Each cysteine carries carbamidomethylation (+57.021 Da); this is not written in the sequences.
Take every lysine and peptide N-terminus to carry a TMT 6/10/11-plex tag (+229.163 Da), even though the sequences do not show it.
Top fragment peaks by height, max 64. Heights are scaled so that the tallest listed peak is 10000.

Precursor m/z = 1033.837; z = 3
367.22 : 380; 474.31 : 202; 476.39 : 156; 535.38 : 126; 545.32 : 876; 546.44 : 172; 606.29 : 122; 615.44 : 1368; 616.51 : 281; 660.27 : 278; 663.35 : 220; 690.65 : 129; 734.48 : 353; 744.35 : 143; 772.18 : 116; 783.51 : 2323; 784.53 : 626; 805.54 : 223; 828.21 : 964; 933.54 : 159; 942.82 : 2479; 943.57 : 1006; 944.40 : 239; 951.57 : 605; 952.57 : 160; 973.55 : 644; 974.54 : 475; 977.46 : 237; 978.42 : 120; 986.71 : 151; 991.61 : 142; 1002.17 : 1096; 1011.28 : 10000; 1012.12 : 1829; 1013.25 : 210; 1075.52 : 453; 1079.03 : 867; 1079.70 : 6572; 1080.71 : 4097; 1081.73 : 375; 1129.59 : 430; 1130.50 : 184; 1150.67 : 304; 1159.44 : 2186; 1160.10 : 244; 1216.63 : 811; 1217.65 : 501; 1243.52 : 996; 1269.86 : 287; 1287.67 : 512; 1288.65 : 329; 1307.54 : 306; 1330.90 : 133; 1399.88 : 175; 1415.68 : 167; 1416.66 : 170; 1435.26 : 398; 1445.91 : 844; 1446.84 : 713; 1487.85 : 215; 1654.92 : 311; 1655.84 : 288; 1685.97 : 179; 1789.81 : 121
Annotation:
y6	474.31
y7 +A	545.32
y8 +D	660.27
y11 +N[Ammonia-loss]GE	943.57
y13 +VS	1129.59
y14 +S	1216.63
y15 +A	1287.67
y16 +Q	1415.68
y19 +PAA	1654.92
y19^2	828.21
y23^2	1011.28
y26^2 +PAQ	1159.44
y28^2 +PA	1243.52
y29^2 +Q	1307.54
b4	615.44
b6 +PA	783.51
b8 +PA	951.57
b9 +Q	1079.70
b13	1445.91
b18^2	942.82
b21^2 +SVS	1079.03
y23-H2O^2	1002.17
y7 iso1	546.44
b4 iso1	616.51
b6 iso1	784.53
y11 iso1	944.40
b8 iso1	952.57
b9 iso1	1080.71
y13 iso1	1130.50
y14 iso1	1217.65
y15 iso1	1288.65
y16 iso1	1416.66
b13 iso1	1446.84
y19 iso1	1655.84
Top hit: GSLQPAPAQPPGDPAAQASVSN[Ammonia-loss]GEDAGGGAGR [0.35]; else something unlisted [0.65]
Observed mass: 3098.489 Da

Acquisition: Organism of origin: Homo sapiens. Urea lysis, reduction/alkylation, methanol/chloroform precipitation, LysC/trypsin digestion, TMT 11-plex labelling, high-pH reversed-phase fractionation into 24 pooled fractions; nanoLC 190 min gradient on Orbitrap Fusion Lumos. Sample details: run type: fraction series; strain: Jurkat; material: cells; health: T-cell acute lymphoblastic leukemia cell line; time: 4 hours; tmt channels: vehicle (DMSO) x3, ALV1 1 µM, ALV2 1 µM; fraction: 12. Proteolytic enzyme: trypsin. MS2 spectra: CID, acquired on Orbitrap Fusion Lumos. Fragment tolerance: 0.5 m/z.